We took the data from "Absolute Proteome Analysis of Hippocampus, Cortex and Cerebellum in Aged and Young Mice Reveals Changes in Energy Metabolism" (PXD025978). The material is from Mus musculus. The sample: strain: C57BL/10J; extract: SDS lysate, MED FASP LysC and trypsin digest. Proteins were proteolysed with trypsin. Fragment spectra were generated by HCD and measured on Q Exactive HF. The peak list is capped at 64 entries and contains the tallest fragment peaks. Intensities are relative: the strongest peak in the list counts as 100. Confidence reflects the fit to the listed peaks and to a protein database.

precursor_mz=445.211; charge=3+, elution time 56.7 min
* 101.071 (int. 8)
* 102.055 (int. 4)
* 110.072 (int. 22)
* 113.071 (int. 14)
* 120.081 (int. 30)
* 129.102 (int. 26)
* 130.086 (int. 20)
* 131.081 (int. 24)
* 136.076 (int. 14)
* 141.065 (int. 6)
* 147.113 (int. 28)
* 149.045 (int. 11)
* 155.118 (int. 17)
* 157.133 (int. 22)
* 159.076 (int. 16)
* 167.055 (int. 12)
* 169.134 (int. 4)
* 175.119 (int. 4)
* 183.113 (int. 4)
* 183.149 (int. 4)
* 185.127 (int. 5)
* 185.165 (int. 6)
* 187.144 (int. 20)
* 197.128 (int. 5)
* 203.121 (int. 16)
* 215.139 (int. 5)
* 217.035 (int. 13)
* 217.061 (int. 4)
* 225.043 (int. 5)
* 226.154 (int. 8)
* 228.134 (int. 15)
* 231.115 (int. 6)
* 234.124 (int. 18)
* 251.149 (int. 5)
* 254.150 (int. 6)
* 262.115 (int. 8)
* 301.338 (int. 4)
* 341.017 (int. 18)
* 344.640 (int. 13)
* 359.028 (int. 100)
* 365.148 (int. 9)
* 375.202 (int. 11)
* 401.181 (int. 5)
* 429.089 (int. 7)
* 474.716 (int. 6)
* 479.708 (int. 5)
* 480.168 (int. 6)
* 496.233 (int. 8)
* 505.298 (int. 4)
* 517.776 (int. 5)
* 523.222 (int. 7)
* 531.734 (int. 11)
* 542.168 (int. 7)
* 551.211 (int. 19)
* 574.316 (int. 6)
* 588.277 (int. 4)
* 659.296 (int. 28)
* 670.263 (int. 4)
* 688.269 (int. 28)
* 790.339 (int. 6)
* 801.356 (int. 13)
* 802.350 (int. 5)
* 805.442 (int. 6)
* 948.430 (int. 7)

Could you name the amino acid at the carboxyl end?
K, that is, lysine.

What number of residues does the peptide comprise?
Residue count: 12.

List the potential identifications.
GTINFLHADCDK
Probability: 99%
Other candidates: none

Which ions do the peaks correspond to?
110.07 (H immonium), 120.08 (F immonium), 129.10 (y(1)-H2O), 130.09 (y(1)-NH3), 131.08 (a(2)), 141.07 (b(2)-H2O), 147.11 (y(1)), 159.08 (b(2)), 254.15 (b(3)-H2O), 344.64 (y(6)++), 365.15 (y(3)), 375.20 (internal INF), 401.18 (y(7)++), 474.72 (y(8)++), 480.17 (y(4)), 523.22 (y(9)-NH3++), 531.73 (y(9)++), 551.21 (y(5)), 588.28 (y(10)++), 670.26 (y(6)-H2O), 688.27 (y(6)), 801.36 (y(7)), 948.43 (y(8))